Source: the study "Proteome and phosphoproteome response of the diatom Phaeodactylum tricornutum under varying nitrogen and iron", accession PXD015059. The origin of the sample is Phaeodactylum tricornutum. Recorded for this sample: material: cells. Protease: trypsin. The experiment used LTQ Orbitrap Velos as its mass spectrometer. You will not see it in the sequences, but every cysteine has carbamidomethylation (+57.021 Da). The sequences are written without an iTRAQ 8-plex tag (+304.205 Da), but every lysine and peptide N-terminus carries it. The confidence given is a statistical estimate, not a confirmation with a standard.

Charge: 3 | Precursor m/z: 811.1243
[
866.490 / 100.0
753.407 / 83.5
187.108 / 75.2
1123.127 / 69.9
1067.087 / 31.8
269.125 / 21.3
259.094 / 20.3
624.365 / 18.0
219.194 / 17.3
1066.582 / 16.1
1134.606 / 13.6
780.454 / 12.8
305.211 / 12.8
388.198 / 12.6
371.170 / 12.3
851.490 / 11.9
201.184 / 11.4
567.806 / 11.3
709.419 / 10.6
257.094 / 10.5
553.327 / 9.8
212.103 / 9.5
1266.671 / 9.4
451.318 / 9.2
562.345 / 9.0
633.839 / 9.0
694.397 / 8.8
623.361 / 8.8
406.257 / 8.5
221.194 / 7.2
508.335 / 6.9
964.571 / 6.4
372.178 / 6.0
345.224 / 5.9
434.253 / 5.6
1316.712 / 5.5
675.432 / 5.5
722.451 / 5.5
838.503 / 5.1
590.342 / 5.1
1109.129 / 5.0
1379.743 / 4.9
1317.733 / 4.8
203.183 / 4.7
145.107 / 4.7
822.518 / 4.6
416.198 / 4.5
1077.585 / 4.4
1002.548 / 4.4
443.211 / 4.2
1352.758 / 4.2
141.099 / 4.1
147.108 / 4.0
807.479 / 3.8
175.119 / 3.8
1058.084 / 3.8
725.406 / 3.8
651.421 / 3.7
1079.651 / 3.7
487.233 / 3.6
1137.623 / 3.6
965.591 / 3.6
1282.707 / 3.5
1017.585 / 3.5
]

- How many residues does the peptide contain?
  17 residues long.

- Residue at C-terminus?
  Alanine (A).

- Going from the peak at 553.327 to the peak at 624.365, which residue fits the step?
  The step is 71.038; alanine (A) has residue mass 71.037 and matches it.

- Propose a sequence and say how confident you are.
  #1 TFAEIPNGFAAFKEIPA	confident, 99%

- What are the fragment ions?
  y2	187.108
internal PN	212.103
internal PNG	269.125
whole tag	305.211
b1	406.257
b2	553.327
internal KE	562.345
b3	624.365
internal KEI	675.432
internal FKE	709.419
internal AAFK	722.451
b4	753.407
internal AFKE	780.454
b5	866.490
b14++	1066.582
b14++ isotope	1067.087
b7	1077.585
b15++	1123.127
b8	1134.606